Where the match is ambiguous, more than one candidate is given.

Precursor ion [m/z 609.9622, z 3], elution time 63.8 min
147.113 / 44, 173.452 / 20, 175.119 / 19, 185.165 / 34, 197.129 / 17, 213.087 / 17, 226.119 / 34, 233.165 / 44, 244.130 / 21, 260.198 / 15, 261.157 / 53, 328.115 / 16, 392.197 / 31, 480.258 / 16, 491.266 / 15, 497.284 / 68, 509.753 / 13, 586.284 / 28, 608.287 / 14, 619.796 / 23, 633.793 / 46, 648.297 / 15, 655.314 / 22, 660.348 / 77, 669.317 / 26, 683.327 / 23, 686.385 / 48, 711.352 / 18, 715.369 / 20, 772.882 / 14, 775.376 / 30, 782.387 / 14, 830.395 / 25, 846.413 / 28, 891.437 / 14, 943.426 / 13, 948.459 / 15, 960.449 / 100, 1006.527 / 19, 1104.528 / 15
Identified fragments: 261.157 (y2), 147.113 (y1), 392.197 (y3), 586.284 (y15^3), 669.317 (b12^2), 830.395 (y14^2), 244.130 (y2-NH3), 715.369 (y12^2), 711.352 (y6), 328.115 (internal PDD), 491.266 (y4), 772.882 (y13^2), 782.387 (y7)
Peptide candidates:
- APDDKRESFAGYVMNK	0.99
Mods: none | Molecular formula: C79H122N22O26S | Calculated mass: 1826.8621 Da | Mass error: +1.4 ppm | Matched intensity: 29% | Taxon: Fusobacterium nucleatum | Neutral mass: 1826.865 Da | Stretches of unproven order: K5-F9, G11-Y12

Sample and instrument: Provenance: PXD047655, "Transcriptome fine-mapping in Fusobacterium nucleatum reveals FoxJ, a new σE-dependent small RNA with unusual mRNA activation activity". Taxonomy: Fusobacterium nucleatum subsp. nucleatum ATCC 23726. Recorded for this sample: strain: ATCC 23726; material: cells; genome: NZ_CP028109.1. For digestion, trypsin was used. Recorded with HCD fragmentation (instrument: Orbitrap Fusion).